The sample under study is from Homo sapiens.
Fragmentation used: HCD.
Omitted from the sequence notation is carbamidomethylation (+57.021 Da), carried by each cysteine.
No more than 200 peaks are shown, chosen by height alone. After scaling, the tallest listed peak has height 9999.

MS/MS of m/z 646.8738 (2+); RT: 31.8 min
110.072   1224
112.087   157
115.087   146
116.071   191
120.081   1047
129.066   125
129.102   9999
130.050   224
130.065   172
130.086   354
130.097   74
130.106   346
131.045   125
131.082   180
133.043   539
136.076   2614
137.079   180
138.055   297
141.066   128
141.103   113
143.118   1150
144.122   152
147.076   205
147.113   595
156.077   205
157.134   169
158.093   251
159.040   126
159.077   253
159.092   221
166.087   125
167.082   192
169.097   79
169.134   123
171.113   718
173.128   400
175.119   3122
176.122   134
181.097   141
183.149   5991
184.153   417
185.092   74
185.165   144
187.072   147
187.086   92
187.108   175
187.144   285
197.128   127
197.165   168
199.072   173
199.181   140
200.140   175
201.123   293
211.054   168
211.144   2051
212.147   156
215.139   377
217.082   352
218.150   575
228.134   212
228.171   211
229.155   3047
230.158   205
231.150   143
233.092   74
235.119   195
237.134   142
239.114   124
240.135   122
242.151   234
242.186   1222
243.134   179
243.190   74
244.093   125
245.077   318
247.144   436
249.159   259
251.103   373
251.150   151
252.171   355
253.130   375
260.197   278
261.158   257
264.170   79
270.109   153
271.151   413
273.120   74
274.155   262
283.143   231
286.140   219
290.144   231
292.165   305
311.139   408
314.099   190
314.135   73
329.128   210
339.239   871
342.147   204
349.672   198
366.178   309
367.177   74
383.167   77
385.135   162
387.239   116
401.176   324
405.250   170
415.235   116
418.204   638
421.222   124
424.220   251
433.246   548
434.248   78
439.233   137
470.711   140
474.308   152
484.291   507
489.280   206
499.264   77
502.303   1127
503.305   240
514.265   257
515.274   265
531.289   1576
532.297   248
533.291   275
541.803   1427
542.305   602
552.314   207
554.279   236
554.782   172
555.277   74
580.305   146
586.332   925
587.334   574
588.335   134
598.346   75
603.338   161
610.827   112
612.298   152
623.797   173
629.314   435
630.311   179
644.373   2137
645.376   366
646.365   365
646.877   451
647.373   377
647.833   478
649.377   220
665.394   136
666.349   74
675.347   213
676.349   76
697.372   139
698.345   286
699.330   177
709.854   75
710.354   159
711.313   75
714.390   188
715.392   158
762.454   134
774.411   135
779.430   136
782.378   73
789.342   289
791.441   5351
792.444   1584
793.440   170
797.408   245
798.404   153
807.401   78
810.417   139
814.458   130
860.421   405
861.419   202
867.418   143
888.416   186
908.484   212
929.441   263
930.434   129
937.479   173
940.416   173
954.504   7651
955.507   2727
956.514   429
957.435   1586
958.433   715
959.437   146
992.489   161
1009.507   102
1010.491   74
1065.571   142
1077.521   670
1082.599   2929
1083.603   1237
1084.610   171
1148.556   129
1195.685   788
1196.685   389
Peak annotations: 175.119 y1+ +R | 290.144 y2+ +D | 418.204 y3+ +Q | 531.289 y4+ +I | 644.373 y5+ +I | 791.441 y6+ +F | 954.504 y7+ +Y | 1082.599 y8+ +K | 541.803 y8++ | 1195.685 y9+ +L | 598.346 y9++ | 211.144 b2+ +PL | 339.239 b3+ +K | 502.303 b4+ +Y | 649.377 b5+ +F | 762.454 b6+ +I | 158.093 y1-NH3+ | 273.120 y2-NH3+ | 401.176 y3-NH3+ | 514.265 y4-NH3+ | 774.411 y6-NH3+ | 937.479 y7-NH3+ | 1065.571 y8-NH3+ | 533.291 y8-NH3++ | 484.291 b4-H2O+ | 183.149 a2+ | 474.308 a4+ | 242.151 internal IQ | 242.186 internal LK | 244.093 internal QD | 261.158 internal FI | 264.170 internal KY-CO | 283.143 internal YF-CO | 292.165 internal KY | 311.139 internal YF | 405.250 internal LKY | 424.220 internal YFI | 439.233 internal KYF | 552.314 internal LKYF | 112.087 imm. R-NH3 | 120.081 imm. F | 136.076 imm. Y | 137.079 imm. Y M+1 | 176.122 y1+ M+1 | 184.153 a2+ M+1 | 212.147 b2+ M+1 | 243.190 internal LK M+1 | 503.305 b4+ M+1 | 532.297 y4+ M+1 | 542.305 y8++ M+1 | 645.376 y5+ M+1 | 792.444 y6+ M+1 | 955.507 y7+ M+1 | 956.514 y7+ M+2 | 1083.603 y8+ M+1 | 1084.610 y8+ M+2 | 1196.685 y9+ M+1
Peptide: PLKYFIIQDR
Confidence in the match: 99%
Mods: none
Elemental formula: C62H97N15O15
Monoisotopic mass: 1291.7289 Da
Mass error: +3.2 ppm
Backbone bonds with an ion: 9 of 9
Protein match: Uromodulin (UMOD, P07911)
Protein's organism: Homo sapiens